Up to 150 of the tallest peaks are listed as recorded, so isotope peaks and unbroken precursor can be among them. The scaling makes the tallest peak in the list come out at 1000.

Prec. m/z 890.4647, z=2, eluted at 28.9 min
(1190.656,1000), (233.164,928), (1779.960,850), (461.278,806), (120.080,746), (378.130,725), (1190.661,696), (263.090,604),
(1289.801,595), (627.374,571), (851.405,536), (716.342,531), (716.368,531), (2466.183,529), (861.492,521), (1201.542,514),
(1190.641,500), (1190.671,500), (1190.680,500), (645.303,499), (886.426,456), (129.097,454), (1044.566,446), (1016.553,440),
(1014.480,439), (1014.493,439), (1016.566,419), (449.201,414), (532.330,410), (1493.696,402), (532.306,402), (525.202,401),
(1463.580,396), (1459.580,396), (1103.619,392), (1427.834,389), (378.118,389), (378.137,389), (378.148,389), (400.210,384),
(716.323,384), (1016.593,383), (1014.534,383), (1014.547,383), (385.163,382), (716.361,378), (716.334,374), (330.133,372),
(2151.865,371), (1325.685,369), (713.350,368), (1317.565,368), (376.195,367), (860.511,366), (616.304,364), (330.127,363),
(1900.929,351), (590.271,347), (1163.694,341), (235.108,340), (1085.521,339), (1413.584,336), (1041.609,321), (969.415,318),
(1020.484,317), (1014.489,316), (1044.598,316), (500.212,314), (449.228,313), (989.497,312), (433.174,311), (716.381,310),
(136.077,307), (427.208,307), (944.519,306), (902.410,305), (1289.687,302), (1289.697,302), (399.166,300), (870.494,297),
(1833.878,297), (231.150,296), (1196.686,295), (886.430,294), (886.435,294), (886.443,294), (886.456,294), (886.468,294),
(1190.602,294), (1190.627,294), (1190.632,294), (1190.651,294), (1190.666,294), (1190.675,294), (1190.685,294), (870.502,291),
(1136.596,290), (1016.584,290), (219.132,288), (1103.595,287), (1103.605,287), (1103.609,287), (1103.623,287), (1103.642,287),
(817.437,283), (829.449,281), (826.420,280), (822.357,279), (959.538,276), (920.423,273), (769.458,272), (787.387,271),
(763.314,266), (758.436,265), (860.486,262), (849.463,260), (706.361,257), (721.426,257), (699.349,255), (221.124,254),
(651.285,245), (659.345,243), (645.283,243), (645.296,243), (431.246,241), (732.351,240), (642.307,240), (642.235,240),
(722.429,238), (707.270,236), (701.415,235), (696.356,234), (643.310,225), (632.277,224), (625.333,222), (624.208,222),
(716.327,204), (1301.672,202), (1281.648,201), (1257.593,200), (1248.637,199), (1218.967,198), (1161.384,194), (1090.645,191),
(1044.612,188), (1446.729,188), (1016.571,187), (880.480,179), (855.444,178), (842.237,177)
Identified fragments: y5 at 532.306, y8 +SQL at 860.486, y9 +V at 959.538, y10 +G at 1016.566, y11 +S at 1103.595, y12 +S at 1190.641, y13 +V at 1289.697, b5 at 590.271, b9 at 920.423, y6-H2O at 627.374, b9-H2O at 902.410, a2 at 233.164, imm(F) at 120.080
Call: IFDDVSSGVSQLASKVQ (fairly high, 90%)
Molecular formula: C77H126N20O28 | Calculated mass: 1778.9050 Da | Share of listed intensity explained: 11% | Backbone bonds with an ion: 7 of 16 | Taxon: Homo sapiens | Precursor neutral mass: 1778.915 Da | Residues whose order the peaks leave open: I1-D4, S10-L12, A13-Q17

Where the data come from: Material from Homo sapiens was analysed. Conditions of this sample: run type: fraction series; strain: IHW09090; material: HLA-homozygous B lymphoblastoid cells; medium: RPMI with 15% fetal bovine serum and sodium pyruvate; extract: HLA-DQ-bound peptides (SPVL3 antibody affinity eluate); fraction: RP-HPLC fraction 22. Enzyme: none (no digestion step). What were the spectra measured on? TripleTOF 5600.